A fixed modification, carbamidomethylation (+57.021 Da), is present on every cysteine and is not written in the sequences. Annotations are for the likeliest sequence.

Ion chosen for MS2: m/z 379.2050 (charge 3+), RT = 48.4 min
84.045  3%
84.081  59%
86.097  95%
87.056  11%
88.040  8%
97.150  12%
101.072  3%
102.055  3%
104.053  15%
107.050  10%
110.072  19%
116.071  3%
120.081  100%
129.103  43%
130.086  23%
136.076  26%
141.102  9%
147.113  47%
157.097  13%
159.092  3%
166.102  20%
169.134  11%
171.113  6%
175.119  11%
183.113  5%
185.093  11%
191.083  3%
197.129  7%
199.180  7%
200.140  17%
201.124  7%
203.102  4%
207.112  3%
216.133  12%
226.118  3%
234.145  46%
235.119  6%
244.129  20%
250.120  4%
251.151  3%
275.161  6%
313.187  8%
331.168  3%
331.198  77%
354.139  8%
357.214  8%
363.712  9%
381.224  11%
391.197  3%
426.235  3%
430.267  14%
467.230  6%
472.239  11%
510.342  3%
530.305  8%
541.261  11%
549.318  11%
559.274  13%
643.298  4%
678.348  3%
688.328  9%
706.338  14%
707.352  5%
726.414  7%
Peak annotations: y(1) +K (147.113) | y(2) +S (234.145) | y(3) +P (331.198) | y(3)++ (166.102) | y(4) +V (430.267) | b(2) +KD (244.129) | b(3) +I (357.214) | b(4) +D (472.239) | b(5) +S (559.274) | b(6) +F (706.338) | y(1)-H2O (129.103) | y(1)-NH3 (130.086) | y(3)-H2O (313.187) | y(3)-H2O++ (157.097) | b(2)-H2O (226.118) | b(5)-H2O (541.261) | b(6)-H2O (688.328) | a(2) (216.133) | a(6) (678.348) | int VP-CO (169.134) | int PS (185.093) | int VP (197.129) | K-NH3 immonium (84.081) | L/I immonium (86.097) | D immonium (88.040) | F immonium (120.081)
Candidate sequences: {"KDIDSFVPSK": 0.99}
Mods: none; Theoretical neutral mass: 1134.5921 Da; Precursor mass error: +1.0 ppm; Intensity explained: 71%; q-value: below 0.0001; Protein: Dihydrolipoyllysine-residue acetyltransferase component of pyruvate dehydrogenase complex, mitochondrial (Dlat, Q8BMF4); Residues: 382-391; Species: Mus musculus; Residues the ladder does not order: K1-D2

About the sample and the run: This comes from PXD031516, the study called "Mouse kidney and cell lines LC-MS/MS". In terms of species, the sample is from Mus musculus. Sample details: genotype: wild type. The sample was digested using trypsin. Fragmentation technique: HCD.